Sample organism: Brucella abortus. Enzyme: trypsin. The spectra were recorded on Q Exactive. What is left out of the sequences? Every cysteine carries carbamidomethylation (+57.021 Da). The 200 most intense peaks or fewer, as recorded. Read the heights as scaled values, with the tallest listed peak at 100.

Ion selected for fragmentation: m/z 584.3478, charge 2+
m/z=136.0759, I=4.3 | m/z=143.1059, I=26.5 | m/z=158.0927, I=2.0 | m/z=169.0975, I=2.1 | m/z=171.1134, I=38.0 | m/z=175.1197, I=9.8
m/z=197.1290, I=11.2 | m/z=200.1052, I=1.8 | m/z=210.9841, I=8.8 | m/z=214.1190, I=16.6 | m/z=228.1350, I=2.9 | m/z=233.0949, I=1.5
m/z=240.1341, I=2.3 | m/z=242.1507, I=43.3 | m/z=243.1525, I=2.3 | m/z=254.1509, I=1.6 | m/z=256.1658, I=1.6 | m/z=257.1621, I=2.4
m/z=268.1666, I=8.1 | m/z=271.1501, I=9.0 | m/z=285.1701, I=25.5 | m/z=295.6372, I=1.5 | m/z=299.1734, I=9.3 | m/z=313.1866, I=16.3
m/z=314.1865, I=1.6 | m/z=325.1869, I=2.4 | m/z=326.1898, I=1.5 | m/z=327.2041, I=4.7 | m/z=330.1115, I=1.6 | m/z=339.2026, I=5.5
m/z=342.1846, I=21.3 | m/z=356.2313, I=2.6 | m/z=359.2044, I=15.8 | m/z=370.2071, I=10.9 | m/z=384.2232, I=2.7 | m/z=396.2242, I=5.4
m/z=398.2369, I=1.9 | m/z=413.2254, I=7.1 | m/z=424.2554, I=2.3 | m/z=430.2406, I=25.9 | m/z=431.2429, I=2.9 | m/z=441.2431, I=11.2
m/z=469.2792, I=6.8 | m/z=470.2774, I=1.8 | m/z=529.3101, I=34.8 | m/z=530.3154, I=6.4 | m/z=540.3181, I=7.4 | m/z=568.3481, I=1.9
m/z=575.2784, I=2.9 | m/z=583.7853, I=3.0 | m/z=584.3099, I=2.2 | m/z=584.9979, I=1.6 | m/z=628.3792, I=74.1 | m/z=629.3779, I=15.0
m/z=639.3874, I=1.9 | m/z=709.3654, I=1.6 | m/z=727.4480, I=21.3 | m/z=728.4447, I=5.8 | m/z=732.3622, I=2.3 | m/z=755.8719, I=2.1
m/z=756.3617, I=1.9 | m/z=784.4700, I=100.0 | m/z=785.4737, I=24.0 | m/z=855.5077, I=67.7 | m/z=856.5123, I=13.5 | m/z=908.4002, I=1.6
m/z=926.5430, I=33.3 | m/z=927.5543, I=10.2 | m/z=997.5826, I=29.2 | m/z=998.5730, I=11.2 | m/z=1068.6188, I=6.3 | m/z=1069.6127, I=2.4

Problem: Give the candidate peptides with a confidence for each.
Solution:
1. VAAAAGVVVAPSR | very strong

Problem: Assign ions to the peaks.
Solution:
mz,ion
784.4700,y8
628.3792,y6
855.5077,y9
242.1507,b3
171.1134,b2
529.3101,y5
926.5430,y10
997.5826,y11
430.2406,y4
785.4737,y8 13C
727.4480,y7
214.1190,int. AAA
313.1866,b4
359.2044,y3
629.3779,y6 13C
856.5123,y9 13C
441.2431,b6
927.5543,y10 13C
175.1197,y1
299.1734,int. AAGV
268.1666,int. VAP
540.3181,b7
530.3154,y5 13C
1068.6188,y12
728.4447,y7 13C
327.2041,int. AGVV
431.2429,y4 13C
228.1350,int. AGV
384.2232,b5
356.2313,a5
1069.6127,y12 13C
243.1525,b3 13C
169.0975,int. AP
158.0927,y1-NH3
639.3874,b8
200.1052,int. AAG
256.1658,int. GVV
314.1865,b4 13C

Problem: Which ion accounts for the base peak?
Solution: m/z 784.4700 represents y8, namely the last 8 residues (GVVVAPSR), charge 1+.

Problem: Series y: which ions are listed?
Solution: y1, y3, y4, y5, y6, y7, y8, y9, y10, y11 and y12.

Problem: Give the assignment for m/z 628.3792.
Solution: Ion y6 is the peak at m/z 628.3792: the last 6 residues (VVAPSR), charge 1+.

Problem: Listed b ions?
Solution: b2, b3, b4, b5, b6, b7 and b8.